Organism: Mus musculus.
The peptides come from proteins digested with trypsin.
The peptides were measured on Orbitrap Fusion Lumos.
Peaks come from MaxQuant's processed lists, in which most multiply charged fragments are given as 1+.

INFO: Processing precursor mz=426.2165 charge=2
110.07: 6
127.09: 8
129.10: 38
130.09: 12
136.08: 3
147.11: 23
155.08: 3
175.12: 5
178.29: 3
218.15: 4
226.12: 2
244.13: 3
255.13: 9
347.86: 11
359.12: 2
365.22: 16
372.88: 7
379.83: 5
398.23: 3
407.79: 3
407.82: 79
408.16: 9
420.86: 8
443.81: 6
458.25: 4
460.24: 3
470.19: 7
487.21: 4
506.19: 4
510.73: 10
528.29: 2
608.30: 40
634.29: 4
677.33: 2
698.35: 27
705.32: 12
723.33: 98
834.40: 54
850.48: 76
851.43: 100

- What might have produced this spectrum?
  KDGADFAK, confident

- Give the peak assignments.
  m/z 147.11: y1
m/z 218.15: y2
m/z 365.22: y3
m/z 608.30: y6
m/z 723.33: y7
m/z 244.13: b2
m/z 487.21: b5
m/z 634.29: b6
m/z 705.32: b7
m/z 129.10: y1-H2O
m/z 130.09: y1-NH3
m/z 226.12: b2-H2O
m/z 470.19: b5-NH3
m/z 677.33: a7
m/z 851.43: precursor
m/z 359.12: internal DGAD

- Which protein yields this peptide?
  Fructose-bisphosphate aldolase C (Aldoc, P05063), residues 140 to 147; it is shared, with other genes numbering 2.